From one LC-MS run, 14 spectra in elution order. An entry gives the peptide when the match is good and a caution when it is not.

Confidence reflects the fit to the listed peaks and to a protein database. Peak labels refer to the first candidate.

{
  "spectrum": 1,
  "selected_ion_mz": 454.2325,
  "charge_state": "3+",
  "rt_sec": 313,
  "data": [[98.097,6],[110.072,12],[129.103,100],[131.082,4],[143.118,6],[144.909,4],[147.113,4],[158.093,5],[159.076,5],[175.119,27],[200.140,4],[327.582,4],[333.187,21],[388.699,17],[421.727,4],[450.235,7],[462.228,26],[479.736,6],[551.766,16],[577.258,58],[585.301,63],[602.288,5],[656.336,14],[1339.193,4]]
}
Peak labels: 175.12 (y_1+), 333.19 (y_3+), 462.23 (y_4+), 577.26 (y_5+), 388.70 (y_7++), 585.30 (b_5+), 656.34 (b_6+), 450.24 (b_8++), 158.09 (y_1-NH3+), 131.08 (int(GT-CO)), 159.08 (int(GT)), 200.14 (int(AK))
ID: ALREDAKDEGTR - very high

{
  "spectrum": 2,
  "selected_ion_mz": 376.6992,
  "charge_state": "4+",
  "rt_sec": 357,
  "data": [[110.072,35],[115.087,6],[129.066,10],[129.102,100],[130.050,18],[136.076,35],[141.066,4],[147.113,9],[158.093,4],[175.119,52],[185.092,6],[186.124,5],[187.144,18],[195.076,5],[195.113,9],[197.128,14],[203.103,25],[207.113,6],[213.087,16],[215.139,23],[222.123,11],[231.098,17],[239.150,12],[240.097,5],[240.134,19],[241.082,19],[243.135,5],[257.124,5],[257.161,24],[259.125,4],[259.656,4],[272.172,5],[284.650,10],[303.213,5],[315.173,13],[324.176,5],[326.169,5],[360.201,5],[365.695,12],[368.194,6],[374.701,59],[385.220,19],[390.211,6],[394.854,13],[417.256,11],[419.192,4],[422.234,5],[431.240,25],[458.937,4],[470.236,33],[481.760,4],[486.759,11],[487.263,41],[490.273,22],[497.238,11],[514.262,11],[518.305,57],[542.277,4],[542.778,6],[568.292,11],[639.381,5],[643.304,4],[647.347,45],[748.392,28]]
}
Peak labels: 175.12 (y_1+), 303.21 (y_2+), 417.26 (y_3+), 518.31 (y_4+), 259.66 (y_4++), 647.35 (y_5+), 324.18 (y_5++), 748.39 (y_6+), 374.70 (y_6++), 431.24 (y_7++), 257.16 (b_2+), 385.22 (b_3+), 514.26 (b_4+), 643.30 (b_5+), 158.09 (y_1-NH3+), 315.17 (y_5-H2O++), 365.70 (y_6-H2O++), 422.23 (y_7-H2O++), 486.76 (y_8-H2O++), 239.15 (b_2-H2O+), 240.13 (b_2-NH3+), 368.19 (b_3-NH3+), 497.24 (b_4-NH3+), 187.14 (int(LT-CO)), 197.13 (int(LT-H2O)), 203.10 (int(TE-CO)), 213.09 (int(TE-H2O)), 215.14 (int(LT)), 231.10 (int(TE)), 243.14 (int(EL)), 257.12 (int(QQ))
ID: KQQEELTETNKR - very high

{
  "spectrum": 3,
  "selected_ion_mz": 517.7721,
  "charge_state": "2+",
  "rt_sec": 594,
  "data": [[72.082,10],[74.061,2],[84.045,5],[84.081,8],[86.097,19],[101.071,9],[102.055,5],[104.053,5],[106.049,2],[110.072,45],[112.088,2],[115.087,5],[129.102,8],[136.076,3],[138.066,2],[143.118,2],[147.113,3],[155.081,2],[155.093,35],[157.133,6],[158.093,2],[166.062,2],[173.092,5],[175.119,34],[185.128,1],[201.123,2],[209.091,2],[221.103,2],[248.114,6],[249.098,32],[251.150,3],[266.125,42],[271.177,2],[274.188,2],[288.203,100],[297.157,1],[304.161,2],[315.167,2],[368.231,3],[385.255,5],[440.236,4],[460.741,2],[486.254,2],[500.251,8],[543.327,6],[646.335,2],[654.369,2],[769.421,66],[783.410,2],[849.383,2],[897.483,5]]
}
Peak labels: 175.12 (y_1+), 288.20 (y_2+), 385.26 (y_3+), 543.33 (y_5+), 769.42 (y_7+), 897.48 (y_8+), 266.13 (b_2+), 158.09 (y_1-NH3+), 271.18 (y_2-NH3+), 368.23 (y_3-NH3+), 440.24 (y_8-H2O++), 248.11 (b_2-H2O+), 249.10 (b_2-NH3+), 84.05 (imm(E-H2O)), 86.10 (imm(L/I)), 101.07 (imm(Q)), 102.06 (imm(E)), 110.07 (imm(H)), 112.09 (imm(R-NH3))
ID: HQPESAPLR - very high

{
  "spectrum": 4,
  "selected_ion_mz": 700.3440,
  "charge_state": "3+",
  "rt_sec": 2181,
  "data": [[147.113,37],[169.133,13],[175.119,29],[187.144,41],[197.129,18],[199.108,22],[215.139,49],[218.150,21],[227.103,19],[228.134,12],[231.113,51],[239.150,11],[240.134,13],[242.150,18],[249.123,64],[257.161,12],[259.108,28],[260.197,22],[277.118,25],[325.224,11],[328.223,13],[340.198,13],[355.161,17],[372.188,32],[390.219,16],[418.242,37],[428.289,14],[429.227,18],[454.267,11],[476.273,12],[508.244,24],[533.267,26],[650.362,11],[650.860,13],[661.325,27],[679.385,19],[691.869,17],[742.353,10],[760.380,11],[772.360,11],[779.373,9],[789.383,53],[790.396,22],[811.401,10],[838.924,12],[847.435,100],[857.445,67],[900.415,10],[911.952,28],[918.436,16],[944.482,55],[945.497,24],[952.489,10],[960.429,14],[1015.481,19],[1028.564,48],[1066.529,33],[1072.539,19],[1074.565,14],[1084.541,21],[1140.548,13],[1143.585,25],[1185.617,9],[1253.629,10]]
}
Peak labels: 175.12 (y_1+), 418.24 (y_4+), 533.27 (y_5+), 661.33 (y_6+), 789.38 (y_7+), 918.44 (y_8+), 1015.48 (y_9+), 508.24 (y_9++), 847.44 (y_15++), 911.95 (y_16++), 277.12 (b_2+), 1084.54 (b_9+), 772.36 (y_7-NH3+), 900.42 (y_8-H2O+), 790.40 (y_14-NH3++), 838.92 (y_15-NH3++), 259.11 (b_2-H2O+), 742.35 (b_6-H2O+), 952.49 (b_8-H2O+), 1066.53 (b_9-H2O+), 249.12 (a_2+), 199.11 (int(PT)), 227.10 (int(EP)), 228.13 (int(LN)), 355.16 (int(PEQ)), 679.39 (int(PTRPLN))
ID: EFEPTRPLNPEQQDATAR - very high

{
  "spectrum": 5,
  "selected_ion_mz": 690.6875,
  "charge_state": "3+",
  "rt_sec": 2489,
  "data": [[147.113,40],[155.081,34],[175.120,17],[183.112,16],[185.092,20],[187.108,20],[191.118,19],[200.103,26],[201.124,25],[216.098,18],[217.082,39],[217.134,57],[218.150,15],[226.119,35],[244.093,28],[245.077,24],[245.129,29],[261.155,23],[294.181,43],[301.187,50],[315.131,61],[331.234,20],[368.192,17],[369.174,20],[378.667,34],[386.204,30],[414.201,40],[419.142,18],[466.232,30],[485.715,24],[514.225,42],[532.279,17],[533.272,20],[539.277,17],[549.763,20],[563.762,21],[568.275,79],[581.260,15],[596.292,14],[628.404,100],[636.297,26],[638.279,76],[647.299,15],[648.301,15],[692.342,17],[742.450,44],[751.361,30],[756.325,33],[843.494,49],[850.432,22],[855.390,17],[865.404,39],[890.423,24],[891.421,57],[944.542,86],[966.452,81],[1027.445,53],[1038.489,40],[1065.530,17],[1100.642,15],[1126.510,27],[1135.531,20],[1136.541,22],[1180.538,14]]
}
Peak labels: 147.11 (y_1+), 218.15 (y_2+), 331.23 (y_3+), 628.40 (y_6+), 742.45 (y_7+), 843.49 (y_8+), 944.54 (y_9+), 1100.64 (y_11+), 539.28 (b_5+), 596.29 (b_6+), 756.33 (b_7+), 378.67 (b_7++), 855.39 (b_8+), 485.72 (b_9++), 1027.45 (b_10+), 514.23 (b_10++), 1126.51 (b_11+), 563.76 (b_11++), 201.12 (y_2-NH3+), 183.11 (b_2-NH3+)
ID: KAHAMGC(+57.02)VDGVTTNPSLLAK - very high
Likely also present: AGADVTNIGDGDFK, 2+, precursor 690.33. Ions: 200.10 (b_3+), 294.18 (y_2+), 315.13 (b_4+), 414.20 (b_5+), 466.23 (y_4+), 581.26 (y_5+), 638.28 (y_6+), 751.36 (y_7+), 865.40 (y_8+), 966.45 (y_9+)

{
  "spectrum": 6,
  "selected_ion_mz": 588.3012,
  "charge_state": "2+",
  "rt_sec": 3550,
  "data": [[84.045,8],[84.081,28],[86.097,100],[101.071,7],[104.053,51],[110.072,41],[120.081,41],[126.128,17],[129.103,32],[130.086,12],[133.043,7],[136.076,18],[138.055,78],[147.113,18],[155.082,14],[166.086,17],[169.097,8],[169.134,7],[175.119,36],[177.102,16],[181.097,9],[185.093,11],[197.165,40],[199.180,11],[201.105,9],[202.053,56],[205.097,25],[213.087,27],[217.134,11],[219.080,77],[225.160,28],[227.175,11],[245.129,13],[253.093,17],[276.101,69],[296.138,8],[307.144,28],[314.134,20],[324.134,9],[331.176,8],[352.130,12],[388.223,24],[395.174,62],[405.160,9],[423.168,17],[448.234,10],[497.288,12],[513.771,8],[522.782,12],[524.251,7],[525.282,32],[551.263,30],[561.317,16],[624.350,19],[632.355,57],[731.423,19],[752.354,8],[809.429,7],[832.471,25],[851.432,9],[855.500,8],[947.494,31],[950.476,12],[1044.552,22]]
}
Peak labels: 175.12 (y_1+), 448.23 (y_3+), 561.32 (y_4+), 632.36 (y_5+), 731.42 (y_6+), 832.47 (y_7+), 947.49 (y_8+), 1044.55 (y_9+), 522.78 (y_9++), 513.77 (y_9-H2O++), 201.11 (a_2+), 314.13 (int(PDT)), 86.10 (imm(L/I)), 104.05 (imm(M)), 133.04 (imm(C(cam)))
ID: MPDTVALLC(+57.02)R - very high

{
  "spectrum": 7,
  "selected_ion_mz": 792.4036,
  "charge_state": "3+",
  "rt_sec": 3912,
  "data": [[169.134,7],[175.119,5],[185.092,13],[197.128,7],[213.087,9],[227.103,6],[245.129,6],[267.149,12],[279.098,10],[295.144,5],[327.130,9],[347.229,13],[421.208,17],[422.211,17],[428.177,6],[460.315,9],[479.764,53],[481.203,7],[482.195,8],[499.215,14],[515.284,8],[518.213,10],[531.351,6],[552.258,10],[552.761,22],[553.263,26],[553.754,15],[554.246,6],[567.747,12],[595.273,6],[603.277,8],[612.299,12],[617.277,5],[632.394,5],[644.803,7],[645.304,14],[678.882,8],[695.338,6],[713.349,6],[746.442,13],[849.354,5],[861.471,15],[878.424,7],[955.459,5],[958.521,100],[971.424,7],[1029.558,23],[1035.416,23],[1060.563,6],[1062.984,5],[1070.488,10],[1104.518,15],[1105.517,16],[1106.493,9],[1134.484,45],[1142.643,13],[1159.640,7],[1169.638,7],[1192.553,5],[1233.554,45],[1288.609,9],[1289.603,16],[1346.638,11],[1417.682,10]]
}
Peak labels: 347.23 (y_3+), 460.32 (y_4+), 531.35 (y_5+), 632.39 (y_6+), 746.44 (y_7+), 861.47 (y_8+), 958.52 (y_9+), 479.76 (y_9++), 1029.56 (y_10+), 515.28 (y_10++), 1142.64 (y_11+), 279.10 (b_2+), 849.35 (b_7+), 1035.42 (b_9+), 518.21 (b_9++), 1134.48 (b_10+), 567.75 (b_10++), 1233.55 (b_11+), 617.28 (b_11++), 1346.64 (b_12+), 1417.68 (b_13+), 1106.49 (a_10+), 185.09 (int(PD-CO)), 213.09 (int(PD)), 327.13 (int(PDN)), 428.18 (int(PDNT)), 499.22 (int(PDNTA)), 612.30 (int(PDNTAI))
ID: YDFQGTHADVVLAPDNTAITVK - very high

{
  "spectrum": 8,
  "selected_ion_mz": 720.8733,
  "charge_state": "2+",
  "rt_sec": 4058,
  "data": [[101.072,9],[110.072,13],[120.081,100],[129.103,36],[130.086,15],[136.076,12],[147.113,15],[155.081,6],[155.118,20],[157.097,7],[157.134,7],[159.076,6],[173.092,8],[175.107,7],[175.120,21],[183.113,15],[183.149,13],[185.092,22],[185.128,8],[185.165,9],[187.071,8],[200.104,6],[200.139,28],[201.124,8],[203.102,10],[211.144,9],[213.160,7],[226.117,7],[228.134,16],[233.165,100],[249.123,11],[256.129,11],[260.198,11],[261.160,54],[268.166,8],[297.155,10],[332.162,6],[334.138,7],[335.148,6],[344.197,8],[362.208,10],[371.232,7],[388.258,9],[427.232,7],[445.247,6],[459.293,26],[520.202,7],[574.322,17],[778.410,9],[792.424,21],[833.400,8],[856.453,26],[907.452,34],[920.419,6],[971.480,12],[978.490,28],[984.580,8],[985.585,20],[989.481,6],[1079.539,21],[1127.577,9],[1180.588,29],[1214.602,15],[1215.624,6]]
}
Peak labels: 147.11 (y_1+), 260.20 (y_2+), 388.26 (y_3+), 459.29 (y_4+), 574.32 (y_5+), 792.42 (y_7+), 907.45 (y_8+), 978.49 (y_9+), 1079.54 (y_10+), 1180.59 (y_11+), 261.16 (b_2+), 362.21 (b_3+), 129.10 (y_1-H2O+), 130.09 (y_1-NH3+), 371.23 (y_3-NH3+), 344.20 (b_3-H2O+), 445.25 (b_4-H2O+), 233.17 (a_2+), 155.08 (int(TA-H2O)), 159.08 (int(AD-CO)), 173.09 (int(TA)), 175.11 (int(TT-CO)), 185.09 (int(TT-H2O)), 187.07 (int(AD)), 200.10 (int(AQ)), 203.10 (int(TT)), 249.12 (int(FT)), 334.14 (int(DAF)), 101.07 (imm(Q)), 120.08 (imm(F))
ID: LFTTADAFDAQLK - very high

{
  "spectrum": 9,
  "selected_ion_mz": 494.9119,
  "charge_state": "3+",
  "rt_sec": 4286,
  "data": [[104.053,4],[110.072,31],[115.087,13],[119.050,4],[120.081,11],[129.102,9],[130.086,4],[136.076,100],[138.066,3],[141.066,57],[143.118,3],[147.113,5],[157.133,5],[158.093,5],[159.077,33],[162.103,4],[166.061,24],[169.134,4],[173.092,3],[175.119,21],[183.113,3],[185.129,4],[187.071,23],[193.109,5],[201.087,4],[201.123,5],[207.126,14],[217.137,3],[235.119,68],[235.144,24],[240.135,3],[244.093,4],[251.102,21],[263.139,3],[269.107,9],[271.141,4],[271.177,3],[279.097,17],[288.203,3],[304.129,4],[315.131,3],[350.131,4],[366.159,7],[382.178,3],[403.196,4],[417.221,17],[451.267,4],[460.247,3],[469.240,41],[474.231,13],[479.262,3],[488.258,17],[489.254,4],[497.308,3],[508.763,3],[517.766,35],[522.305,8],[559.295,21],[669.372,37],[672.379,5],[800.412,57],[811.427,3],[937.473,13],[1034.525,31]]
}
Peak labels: 175.12 (y_1+), 288.20 (y_2+), 451.27 (y_3+), 522.31 (y_4+), 669.37 (y_5+), 800.41 (y_6+), 937.47 (y_7+), 469.24 (y_7++), 1034.53 (y_8+), 517.77 (y_8++), 187.07 (b_2+), 350.13 (b_3+), 158.09 (y_1-NH3+), 271.18 (y_2-NH3+), 159.08 (a_2+), 207.13 (int(PH-CO)), 235.12 (int(PH)), 235.14 (int(YV-CO)), 251.10 (int(DY-CO)), 263.14 (int(YV)), 269.11 (int(HM)), 279.10 (int(DY)), 366.16 (int(PHM)), 382.18 (int(FAY)), 104.05 (imm(M)), 110.07 (imm(H)), 120.08 (imm(F)), 136.08 (imm(Y))
ID: ADYVPHMFAYLR - very high
Likely also present: VGNLLDQALAAGANR, 3+, precursor 494.94. Ions: 271.14 (b_3+), 417.22 (y_4+), 488.26 (y_5+), 497.31 (b_5+), 559.30 (y_6+), 672.38 (y_7+), 811.43 (b_8+)

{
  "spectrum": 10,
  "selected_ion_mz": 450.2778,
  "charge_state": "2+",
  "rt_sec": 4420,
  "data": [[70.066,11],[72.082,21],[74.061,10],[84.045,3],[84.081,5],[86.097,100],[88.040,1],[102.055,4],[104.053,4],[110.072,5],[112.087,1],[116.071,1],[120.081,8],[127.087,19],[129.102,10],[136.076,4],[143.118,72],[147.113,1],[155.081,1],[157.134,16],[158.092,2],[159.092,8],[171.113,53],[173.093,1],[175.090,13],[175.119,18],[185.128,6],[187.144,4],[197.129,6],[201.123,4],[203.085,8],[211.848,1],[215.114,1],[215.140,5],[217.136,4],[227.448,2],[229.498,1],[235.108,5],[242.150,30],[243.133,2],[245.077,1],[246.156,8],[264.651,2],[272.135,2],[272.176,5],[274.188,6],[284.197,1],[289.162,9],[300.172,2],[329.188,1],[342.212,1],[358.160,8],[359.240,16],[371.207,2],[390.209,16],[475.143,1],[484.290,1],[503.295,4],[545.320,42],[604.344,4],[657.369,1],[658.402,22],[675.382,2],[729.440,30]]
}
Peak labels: 175.12 (y_1+), 246.16 (y_2+), 359.24 (y_3+), 545.32 (y_4+), 658.40 (y_5+), 729.44 (y_6+), 171.11 (b_2+), 242.15 (b_3+), 158.09 (y_1-NH3+), 342.21 (y_3-NH3+), 264.65 (y_4-NH3++), 143.12 (a_2+), 157.13 (int(LA-CO)), 185.13 (int(LA)), 272.18 (int(LW-CO)), 300.17 (int(LW)), 371.21 (int(ALW)), 484.29 (int(LALW)), 86.10 (imm(L/I)), 112.09 (imm(R-NH3)), 159.09 (imm(W))
ID: GLALWLAR - very high
Likely also present: AMLEDIATLTGGR, 3+, precursor 449.90. Ions: 203.09 (b_2+), 289.16 (y_3+), 390.21 (y_4+), 503.30 (y_5+), 604.34 (y_6+), 675.38 (y_7+)

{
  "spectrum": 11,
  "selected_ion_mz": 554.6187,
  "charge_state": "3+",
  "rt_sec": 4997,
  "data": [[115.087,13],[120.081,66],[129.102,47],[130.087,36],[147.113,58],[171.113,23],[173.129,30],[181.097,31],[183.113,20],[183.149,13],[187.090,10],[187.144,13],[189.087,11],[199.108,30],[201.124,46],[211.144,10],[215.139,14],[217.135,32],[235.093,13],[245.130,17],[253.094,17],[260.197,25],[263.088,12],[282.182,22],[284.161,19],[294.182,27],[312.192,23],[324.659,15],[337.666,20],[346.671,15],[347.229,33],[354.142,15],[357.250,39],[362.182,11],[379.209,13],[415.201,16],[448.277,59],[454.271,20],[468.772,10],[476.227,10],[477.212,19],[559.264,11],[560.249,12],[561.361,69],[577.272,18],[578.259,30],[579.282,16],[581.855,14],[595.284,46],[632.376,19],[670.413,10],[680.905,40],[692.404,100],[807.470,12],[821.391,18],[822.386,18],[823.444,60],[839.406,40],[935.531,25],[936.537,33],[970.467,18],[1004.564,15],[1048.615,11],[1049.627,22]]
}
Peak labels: 147.11 (y_1+), 260.20 (y_2+), 347.23 (y_3+), 448.28 (y_4+), 561.36 (y_5+), 692.40 (y_6+), 823.44 (y_7+), 379.21 (b_3+), 595.28 (b_5+), 346.67 (b_6++), 839.41 (b_7+), 129.10 (y_1-H2O+), 130.09 (y_1-NH3+), 362.18 (b_3-NH3+), 476.23 (b_4-H2O+), 477.21 (b_4-NH3+), 577.27 (b_5-H2O+), 578.26 (b_5-NH3+), 337.67 (b_6-H2O++), 821.39 (b_7-H2O+), 822.39 (b_7-NH3+), 171.11 (int(TP-CO)), 173.13 (int(SL-CO)), 181.10 (int(TP-H2O)), 183.11 (int(SL-H2O)), 187.14 (int(LT-CO)), 189.09 (int(TS)), 199.11 (int(TP)), 201.12 (int(SL)), 215.14 (int(LT)), 217.14 (int(PF-CO)), 235.09 (int(MM-CO)), 245.13 (int(PF)), 253.09 (int(HD)), 263.09 (int(MM)), 354.14 (int(HDT)), 120.08 (imm(F))
ID: QLHDTPFMMLTSLK - very high

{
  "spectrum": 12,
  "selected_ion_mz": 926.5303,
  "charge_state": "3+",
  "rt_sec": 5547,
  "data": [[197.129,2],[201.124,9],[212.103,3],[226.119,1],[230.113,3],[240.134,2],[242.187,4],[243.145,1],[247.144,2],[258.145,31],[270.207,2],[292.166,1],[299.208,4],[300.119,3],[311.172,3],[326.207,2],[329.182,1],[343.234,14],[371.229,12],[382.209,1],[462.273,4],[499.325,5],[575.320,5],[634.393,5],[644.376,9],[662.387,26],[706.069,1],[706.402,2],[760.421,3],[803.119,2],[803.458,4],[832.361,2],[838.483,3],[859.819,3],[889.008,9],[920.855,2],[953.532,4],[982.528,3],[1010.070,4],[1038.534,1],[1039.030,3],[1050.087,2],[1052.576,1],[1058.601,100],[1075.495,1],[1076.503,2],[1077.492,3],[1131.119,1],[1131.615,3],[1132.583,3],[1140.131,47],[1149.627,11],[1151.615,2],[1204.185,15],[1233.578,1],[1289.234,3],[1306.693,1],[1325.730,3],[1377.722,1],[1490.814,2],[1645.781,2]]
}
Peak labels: 982.53 (y_8+), 889.01 (y_17++), 953.53 (y_18++), 1010.07 (y_19++), 1140.13 (y_21++), 1204.19 (y_22++), 1289.23 (y_24++), 859.82 (y_24+++), 201.12 (b_2+), 258.15 (b_3+), 371.23 (b_4+), 499.33 (b_5+), 662.39 (b_6+), 1306.69 (y_12-NH3+), 1377.72 (y_13-NH3+), 1490.81 (y_14-NH3+), 1050.09 (y_20-NH3++), 1131.12 (y_21-H2O++), 1131.62 (y_21-NH3++), 240.13 (b_3-H2O+), 644.38 (b_6-H2O+), 343.23 (a_4+), 634.39 (a_6+), 920.86 (parent-NH3+++), 242.19 (int(LK)), 292.17 (int(KY)), 299.21 (int(GLK)), 462.27 (int(GLKY))
ID: SLGLKYPLEGIVIAGGARPIIYGTYR - high

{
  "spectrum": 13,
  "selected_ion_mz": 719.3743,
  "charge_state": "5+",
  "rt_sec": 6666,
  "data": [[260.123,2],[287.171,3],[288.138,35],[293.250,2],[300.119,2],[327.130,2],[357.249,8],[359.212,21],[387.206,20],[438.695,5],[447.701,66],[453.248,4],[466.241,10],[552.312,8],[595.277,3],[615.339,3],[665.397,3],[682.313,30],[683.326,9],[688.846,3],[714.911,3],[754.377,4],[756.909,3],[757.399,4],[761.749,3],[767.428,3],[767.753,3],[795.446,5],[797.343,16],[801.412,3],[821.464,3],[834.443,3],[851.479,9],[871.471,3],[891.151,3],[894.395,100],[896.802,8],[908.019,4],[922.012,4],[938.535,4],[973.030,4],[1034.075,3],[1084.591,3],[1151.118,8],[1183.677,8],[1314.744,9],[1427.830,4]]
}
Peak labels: 466.24 (y_3+), 595.28 (y_4+), 682.31 (y_5+), 797.34 (y_6+), 894.40 (y_7+), 447.70 (y_7++), 288.14 (b_3+), 387.21 (b_4+), 438.70 (y_7-H2O++), 359.21 (a_4+), 300.12 (int(PDS))
ID: VGMVPAGAAALIAAGHTVLIETNAGVGSGIPDSEYQR - low

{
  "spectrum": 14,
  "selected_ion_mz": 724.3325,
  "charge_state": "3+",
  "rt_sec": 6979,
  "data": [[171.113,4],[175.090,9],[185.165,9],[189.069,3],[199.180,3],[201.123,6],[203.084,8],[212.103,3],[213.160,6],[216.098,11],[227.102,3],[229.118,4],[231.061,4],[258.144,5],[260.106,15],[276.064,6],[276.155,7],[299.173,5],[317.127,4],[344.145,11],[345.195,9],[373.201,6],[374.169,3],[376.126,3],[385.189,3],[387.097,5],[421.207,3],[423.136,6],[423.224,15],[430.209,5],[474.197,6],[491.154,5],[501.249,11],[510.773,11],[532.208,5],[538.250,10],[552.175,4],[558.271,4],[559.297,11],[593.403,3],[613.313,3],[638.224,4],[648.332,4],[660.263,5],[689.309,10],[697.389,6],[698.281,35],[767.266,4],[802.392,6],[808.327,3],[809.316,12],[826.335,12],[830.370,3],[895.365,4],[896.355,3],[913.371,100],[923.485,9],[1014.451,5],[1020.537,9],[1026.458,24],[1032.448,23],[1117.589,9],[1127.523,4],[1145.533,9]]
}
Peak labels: 276.16 (y_2+), 423.22 (y_3+), 538.25 (y_4+), 698.28 (y_5+), 826.34 (y_6+), 913.37 (y_7+), 1026.46 (y_8+), 203.08 (b_2+), 260.11 (b_3+), 501.25 (b_5+), 558.27 (b_6+), 689.31 (b_7+), 802.39 (b_8+), 1032.45 (b_10+), 1145.53 (b_11+), 258.14 (y_2-H2O+), 808.33 (y_6-H2O+), 809.32 (y_6-NH3+), 895.37 (y_7-H2O+), 1127.52 (b_11-H2O+), 175.09 (a_2+), 171.11 (int(GL)), 189.07 (int(MG)), 201.12 (int(IS)), 216.10 (int(SQ)), 229.12 (int(ID)), 231.06 (int(DD)), 276.06 (int(C(+57.02)D)), 299.17 (int(GLQ)), 317.13 (int(QGM)), 344.15 (int(IDD)), 376.13 (int(SQC(+57.02))), 423.14 (int(C(+57.02)DF)), 430.21 (int(MGLQ)), 491.15 (int(SQC(+57.02)D)), 552.18 (int(C(+57.02)DFE))
ID: AMGLQGMIDDLISQC(+57.02)DFEK - very high
Likely also present: LVLATLLALDNPNFDVAPPPEPQVPEK, 4+, precursor 725.15. Ions: 213.16 (b_2+), 697.39 (y_6+), 923.49 (y_8+), 1020.54 (y_9+), 1117.59 (y_10+)

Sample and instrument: Species: Myxococcus xanthus DK 1622. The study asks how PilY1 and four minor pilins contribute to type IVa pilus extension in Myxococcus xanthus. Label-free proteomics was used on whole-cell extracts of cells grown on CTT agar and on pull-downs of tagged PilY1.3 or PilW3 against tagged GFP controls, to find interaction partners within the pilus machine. Sample details: strain: DK1622 derivative. For digestion, trypsin was used. The instrument was Q Exactive.